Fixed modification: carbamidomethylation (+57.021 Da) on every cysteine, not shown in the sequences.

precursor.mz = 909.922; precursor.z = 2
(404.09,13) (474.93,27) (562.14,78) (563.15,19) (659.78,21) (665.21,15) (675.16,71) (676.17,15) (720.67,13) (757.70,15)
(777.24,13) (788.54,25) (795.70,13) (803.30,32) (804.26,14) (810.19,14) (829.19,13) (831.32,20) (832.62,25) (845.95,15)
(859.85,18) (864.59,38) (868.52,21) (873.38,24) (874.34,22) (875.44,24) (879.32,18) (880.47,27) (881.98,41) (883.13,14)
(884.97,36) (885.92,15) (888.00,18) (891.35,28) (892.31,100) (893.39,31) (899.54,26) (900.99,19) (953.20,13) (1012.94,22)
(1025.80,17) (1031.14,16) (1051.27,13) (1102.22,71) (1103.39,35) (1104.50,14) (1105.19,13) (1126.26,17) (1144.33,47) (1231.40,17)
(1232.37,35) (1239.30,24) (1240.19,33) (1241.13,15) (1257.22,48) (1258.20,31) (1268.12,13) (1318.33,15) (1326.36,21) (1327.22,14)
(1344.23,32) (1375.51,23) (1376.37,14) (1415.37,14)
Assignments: y3 = 404.09; y4 = 474.93; y5 = 562.14; y6 = 675.16; y10 = 1102.22; y11 = 1231.40; y12 = 1318.33; y12^2+ = 659.78; y13 = 1375.51; y15^2+ = 803.30; b10 = 1031.14; b11 = 1144.33; b12 = 1257.22; b13 = 1344.23; b14 = 1415.37; b11-H2O = 1126.26; b12-H2O = 1239.30; b13-H2O = 1326.36; parent-H2O^2+ = 900.99; y5 isotope = 563.15; y6 isotope = 676.17; y10 isotope = 1103.39; b12 isotope = 1258.20; b13-H2O isotope = 1327.22; y13 isotope = 1376.37
Candidates, best first:
  VNDDGSEGEQILSAEQK: 99%
Modified residues: none
Matched intensity: 45%
Cleavages seen: 10 of 16
Protein: peptidylprolyl isomerase (KP509_28G003400, A0A8T2RAL0)
Location: 269-285
Taxon: Ceratopteris richardii

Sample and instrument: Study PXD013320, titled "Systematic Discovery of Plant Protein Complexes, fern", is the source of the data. organism=Ceratopteris richardii. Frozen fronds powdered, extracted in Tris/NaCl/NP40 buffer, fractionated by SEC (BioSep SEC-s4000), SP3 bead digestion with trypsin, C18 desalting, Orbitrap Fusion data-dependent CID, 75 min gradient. Sample conditions: run type: fraction series; material: frond extract; extract: native extract, size exclusion chromatography. The digest was prepared with trypsin. Instrument: Orbitrap Fusion. MS2 resolution: low (0.5 m/z tolerance).